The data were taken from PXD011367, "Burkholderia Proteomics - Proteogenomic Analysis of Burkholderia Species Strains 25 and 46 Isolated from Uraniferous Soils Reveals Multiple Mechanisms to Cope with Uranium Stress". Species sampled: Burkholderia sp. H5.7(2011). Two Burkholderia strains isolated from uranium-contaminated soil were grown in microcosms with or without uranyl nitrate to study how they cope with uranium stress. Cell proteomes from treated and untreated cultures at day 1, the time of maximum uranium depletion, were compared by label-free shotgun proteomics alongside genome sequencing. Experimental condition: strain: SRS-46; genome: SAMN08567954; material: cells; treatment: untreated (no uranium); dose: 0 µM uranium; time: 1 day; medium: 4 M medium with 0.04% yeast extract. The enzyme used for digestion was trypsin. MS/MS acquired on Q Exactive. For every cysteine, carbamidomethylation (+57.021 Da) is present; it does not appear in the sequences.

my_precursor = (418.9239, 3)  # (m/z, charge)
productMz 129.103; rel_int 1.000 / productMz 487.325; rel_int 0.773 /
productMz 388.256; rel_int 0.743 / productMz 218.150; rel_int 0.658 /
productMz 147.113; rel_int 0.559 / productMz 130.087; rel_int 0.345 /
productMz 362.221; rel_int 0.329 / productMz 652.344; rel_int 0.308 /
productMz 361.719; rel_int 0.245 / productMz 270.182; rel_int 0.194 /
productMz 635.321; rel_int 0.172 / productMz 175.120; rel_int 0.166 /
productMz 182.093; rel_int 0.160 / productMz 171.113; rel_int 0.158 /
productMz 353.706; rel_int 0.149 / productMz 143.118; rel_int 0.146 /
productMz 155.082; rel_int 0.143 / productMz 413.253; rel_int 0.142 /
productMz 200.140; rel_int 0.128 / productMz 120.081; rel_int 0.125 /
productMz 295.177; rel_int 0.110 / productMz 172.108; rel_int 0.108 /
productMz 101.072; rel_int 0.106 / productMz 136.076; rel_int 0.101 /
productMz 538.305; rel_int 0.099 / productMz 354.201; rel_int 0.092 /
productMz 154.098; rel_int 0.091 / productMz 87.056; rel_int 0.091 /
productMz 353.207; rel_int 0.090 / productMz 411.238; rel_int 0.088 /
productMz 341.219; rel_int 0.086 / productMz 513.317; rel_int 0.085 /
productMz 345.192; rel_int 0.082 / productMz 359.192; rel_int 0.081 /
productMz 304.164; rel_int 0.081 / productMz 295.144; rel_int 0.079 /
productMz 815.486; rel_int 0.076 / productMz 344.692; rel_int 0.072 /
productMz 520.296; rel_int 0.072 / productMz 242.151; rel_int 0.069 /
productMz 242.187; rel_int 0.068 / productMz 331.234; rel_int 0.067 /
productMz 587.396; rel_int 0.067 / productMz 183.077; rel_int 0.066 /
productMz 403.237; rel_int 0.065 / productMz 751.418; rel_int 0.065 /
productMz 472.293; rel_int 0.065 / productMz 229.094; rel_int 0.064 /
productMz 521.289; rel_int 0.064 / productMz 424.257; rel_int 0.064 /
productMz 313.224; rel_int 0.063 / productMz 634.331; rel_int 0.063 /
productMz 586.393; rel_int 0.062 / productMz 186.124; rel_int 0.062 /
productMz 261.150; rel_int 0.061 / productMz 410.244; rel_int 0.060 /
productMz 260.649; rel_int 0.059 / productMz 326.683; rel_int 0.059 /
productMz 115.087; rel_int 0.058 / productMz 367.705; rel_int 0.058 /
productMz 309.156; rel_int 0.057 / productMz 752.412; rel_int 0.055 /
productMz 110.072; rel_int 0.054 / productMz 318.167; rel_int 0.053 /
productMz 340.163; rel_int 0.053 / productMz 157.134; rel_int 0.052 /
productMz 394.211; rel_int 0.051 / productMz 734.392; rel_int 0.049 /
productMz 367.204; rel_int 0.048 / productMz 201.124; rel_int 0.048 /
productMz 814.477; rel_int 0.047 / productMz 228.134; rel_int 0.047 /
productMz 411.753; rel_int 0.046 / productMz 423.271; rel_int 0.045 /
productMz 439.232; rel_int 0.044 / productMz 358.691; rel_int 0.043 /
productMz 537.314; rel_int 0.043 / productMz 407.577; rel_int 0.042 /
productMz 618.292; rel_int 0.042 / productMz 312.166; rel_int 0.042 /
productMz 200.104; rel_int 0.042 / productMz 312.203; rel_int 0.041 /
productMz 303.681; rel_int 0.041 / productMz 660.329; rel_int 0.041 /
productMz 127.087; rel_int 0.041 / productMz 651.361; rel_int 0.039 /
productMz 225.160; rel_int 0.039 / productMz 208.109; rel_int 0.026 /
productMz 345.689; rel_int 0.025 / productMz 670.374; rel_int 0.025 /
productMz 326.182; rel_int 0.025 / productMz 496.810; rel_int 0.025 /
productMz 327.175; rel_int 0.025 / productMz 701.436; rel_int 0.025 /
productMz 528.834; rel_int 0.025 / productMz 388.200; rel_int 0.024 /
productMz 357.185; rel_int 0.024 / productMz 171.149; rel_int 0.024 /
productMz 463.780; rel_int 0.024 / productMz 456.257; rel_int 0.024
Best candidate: QALKNNVVGLAK
P(correct): 99%
Alternative assignments: none close
Mods: none
Chemical formula: C55H99N17O16
Theoretical neutral mass: 1253.7456 Da
Mass error: +3.4 ppm
Bonds covered: 8 of 11
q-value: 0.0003
Measured neutral mass: 1253.750 Da
Assignments: 87.06: imm N; 101.07: a1+; 129.10: y1-H2O+; 130.09: y1-NH3+; 143.12: int. GL-CO; 147.11: y1+; 171.11: int. GL; 172.11: a2+; 182.09: b2-H2O+; 183.08: b2-NH3+; 200.10: b2+; 200.14: y2-H2O+; 201.12: y2-NH3+; 218.15: y2+; 229.09: int. NN; 242.15: int. GLA; 242.19: int. LK; 270.18: int. VGL; 295.18: b3-H2O+; 313.22: y3-H2O+; 326.18: b6-H2O++; 331.23: y3+; 341.22: int. VGLA; 388.26: y4+; 423.27: b4-H2O+; 424.26: b4-NH3+; 456.26: int. KNNV; 487.33: y5+; 537.31: b5-H2O+; 538.31: b5-NH3+; 586.39: y6+; 651.36: b6-H2O+; 652.34: b6-NH3+; 751.42: b7-NH3+; 814.48: y8+